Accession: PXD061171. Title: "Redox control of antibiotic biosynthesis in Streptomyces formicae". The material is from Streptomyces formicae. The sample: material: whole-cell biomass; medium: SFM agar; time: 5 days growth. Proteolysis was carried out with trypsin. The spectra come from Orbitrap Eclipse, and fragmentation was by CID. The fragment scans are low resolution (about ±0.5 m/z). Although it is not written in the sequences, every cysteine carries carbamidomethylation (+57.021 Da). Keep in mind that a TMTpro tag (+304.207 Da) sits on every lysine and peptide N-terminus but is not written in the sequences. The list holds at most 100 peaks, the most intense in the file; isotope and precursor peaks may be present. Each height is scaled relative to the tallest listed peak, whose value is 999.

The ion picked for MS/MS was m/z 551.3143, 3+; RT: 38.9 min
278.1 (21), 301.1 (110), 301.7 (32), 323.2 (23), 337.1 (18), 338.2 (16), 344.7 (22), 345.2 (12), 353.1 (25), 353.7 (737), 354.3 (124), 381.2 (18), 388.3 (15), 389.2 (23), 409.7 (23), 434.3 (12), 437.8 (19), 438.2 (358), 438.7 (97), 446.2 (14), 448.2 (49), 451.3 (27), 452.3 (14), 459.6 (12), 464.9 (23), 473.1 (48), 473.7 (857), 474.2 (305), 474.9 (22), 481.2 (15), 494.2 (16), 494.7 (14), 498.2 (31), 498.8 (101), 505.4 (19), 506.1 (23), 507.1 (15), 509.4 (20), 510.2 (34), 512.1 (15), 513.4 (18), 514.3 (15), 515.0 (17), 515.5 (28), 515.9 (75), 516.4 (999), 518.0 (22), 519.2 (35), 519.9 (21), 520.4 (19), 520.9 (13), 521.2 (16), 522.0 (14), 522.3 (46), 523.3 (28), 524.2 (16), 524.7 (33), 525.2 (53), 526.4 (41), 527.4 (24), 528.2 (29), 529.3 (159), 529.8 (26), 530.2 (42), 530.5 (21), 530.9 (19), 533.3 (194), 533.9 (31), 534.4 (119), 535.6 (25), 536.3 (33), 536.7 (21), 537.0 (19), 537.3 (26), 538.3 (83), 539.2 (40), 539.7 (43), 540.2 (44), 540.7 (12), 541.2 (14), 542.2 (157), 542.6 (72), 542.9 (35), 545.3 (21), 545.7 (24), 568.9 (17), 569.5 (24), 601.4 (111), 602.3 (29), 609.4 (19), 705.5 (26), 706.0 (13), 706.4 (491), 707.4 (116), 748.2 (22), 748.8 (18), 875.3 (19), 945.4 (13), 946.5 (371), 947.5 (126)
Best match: EAQAGGGAPAKS (near certain, 99%)
Modified residues: only the fixed ones | Chemical formula: C58[13C]14H120N16[15N]4O23 | Monoisotopic mass: 1650.9186 Da | Error: +1.5 ppm | Share of listed intensity explained: 42% | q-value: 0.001 | Taxon: Streptomyces formicae | Measured neutral mass: 1650.921 Da | Cleavage: one end was not made by the enzyme | Order taken from the database: E1-G7, P9-A10, K11-S12
Matched peaks:
ion	m/z
y2	538.3
y4	706.4
y4(2+)	353.7
b7(2+)	438.2
b8	946.5
b8(2+)	473.7
y2 iso1	539.2
y4 iso1	707.4
b8 iso1	947.5